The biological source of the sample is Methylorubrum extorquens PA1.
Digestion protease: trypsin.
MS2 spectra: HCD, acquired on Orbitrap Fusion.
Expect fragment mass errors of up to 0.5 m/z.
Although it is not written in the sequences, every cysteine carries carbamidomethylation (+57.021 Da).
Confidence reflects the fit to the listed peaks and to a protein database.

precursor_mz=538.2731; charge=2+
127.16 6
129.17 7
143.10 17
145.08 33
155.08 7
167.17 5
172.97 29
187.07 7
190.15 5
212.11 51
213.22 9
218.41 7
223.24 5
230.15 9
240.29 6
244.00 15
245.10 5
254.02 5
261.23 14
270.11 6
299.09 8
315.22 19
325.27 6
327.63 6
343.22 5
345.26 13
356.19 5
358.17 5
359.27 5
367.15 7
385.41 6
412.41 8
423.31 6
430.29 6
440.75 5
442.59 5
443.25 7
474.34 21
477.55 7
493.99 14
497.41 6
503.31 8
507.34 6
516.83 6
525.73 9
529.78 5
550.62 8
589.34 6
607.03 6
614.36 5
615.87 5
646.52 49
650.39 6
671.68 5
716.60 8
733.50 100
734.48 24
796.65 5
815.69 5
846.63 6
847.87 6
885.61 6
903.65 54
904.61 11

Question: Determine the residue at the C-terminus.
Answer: Residue: arginine (R).

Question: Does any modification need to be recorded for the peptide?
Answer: Nope.

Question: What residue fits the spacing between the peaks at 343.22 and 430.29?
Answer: The residue matching the gap of 87.07 is serine (S), residue mass 87.03.

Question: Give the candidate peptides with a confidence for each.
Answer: ATGLSGDEGLR
Confidence: high, 99%

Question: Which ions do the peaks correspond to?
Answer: 145.08 [a2], 155.08 [b2-H2O], 172.97 [b2], 212.11 [b3-H2O], 230.15 [b3], 315.22 [a4], 325.27 [b4-H2O], 343.22 [b4], 345.26 [y3], 412.41 [b5-H2O], 430.29 [b5], 474.34 [y4], 493.99 [y10-H2O²⁺], 589.34 [y5], 646.52 [y6], 733.50 [y7], 734.48 [y7 M+1], 846.63 [y8], 885.61 [y9-H2O], 903.65 [y9], 904.61 [y9 M+1]

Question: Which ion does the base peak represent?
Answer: For m/z 733.50, the assignment is y7: the last 7 residues (SGDEGLR), charge 1+.

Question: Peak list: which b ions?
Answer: b2, b3, b4 and b5.

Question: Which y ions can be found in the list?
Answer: y3, y4, y5, y6, y7, y8 and y9.